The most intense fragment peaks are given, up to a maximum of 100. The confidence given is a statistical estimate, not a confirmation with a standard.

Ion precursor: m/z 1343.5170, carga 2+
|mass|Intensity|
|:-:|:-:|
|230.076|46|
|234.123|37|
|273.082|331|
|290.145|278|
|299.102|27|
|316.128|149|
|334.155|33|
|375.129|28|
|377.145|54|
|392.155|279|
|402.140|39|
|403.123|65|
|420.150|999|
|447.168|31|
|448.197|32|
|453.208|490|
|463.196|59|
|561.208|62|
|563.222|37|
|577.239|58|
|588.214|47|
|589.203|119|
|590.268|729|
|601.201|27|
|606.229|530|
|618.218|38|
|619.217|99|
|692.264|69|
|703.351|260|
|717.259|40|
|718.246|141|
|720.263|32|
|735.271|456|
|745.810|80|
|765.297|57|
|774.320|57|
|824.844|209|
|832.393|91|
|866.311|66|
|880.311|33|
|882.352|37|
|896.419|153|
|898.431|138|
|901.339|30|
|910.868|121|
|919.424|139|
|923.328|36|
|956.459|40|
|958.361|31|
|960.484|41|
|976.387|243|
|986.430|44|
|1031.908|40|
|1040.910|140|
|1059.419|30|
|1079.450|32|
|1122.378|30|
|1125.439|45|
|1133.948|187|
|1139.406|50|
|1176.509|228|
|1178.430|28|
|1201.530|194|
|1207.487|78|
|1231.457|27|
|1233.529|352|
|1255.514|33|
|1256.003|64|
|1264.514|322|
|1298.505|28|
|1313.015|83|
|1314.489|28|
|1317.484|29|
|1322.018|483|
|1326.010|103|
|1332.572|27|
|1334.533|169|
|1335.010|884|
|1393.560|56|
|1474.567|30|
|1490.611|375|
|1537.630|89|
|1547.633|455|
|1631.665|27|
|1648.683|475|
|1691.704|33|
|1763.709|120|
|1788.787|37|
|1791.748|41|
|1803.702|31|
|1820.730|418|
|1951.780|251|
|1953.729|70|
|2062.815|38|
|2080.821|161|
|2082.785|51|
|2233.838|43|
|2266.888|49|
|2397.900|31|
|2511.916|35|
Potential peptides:
#1 (+43.01)-DNFWEMGDTGPC(+57.02)GPC(+57.02)SEIHYDR | 99%
Calculated monoisotopic mass: 2685.0319 Da
Protein: Alanine--tRNA ligase, cytoplasmic (AARS1, P49588)
Precursor neutral mass: 2685.019 Da
Stretches of unproven order: none
Fragment matches: 273.082 -> b2 | 290.145 -> y2 | 316.128 -> int WE | 334.155 -> int FW | 392.155 -> a3 | 402.140 -> b3-H2O | 403.123 -> b3-NH3 | 420.150 -> b3 | 447.168 -> int WEM | 448.197 -> int NFW | 453.208 -> y3 | 463.196 -> int FWE | 577.239 -> int NFWE | 588.214 -> b4-H2O | 589.203 -> b4-NH3 | 590.268 -> y4 | 606.229 -> b4 | 703.351 -> y5 | 717.259 -> b5-H2O | 718.246 -> b5-NH3 | 735.271 -> b5 | 745.810 -> y12(2+) | 774.320 -> y13(2+) | 824.844 -> y14(2+) | 832.393 -> y6 | 866.311 -> b6 | 882.352 -> y15(2+) | 910.868 -> y16(2+) | 919.424 -> y7 | 923.328 -> b7 | 976.387 -> y17(2+) | 1031.908 -> y18-H2O(2+) | 1040.910 -> y18(2+) | 1079.450 -> y8 | 1122.378 -> b9-NH3 | 1125.439 -> y19-NH3(2+) | 1133.948 -> y19(2+) | 1139.406 -> b9 | 1176.509 -> y9 | 1207.487 -> y20(2+) | 1233.529 -> y10 | 1264.514 -> y21(2+) | 1335.010 -> precursor-NH3(2+) | 1393.560 -> y11 | 1490.611 -> y12 | 1547.633 -> y13 | 1631.665 -> y14-NH3 | 1648.683 -> y14 | 1763.709 -> y15 | 1803.702 -> y16-NH3 | 1820.730 -> y16 | 1951.780 -> y17 | 2062.815 -> y18-H2O | 2080.821 -> y18 | 2233.838 -> b19 | 2266.888 -> y19 | 2511.916 -> b21

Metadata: Organism(s): Homo sapiens. Recorded for this sample: strain: BT-474; material: cultured breast cancer cells; extract: full proteome, hydrophilic strong anion exchange fractionation; fraction: 24. The sample was digested using trypsin. The method of fragmentation was HCD.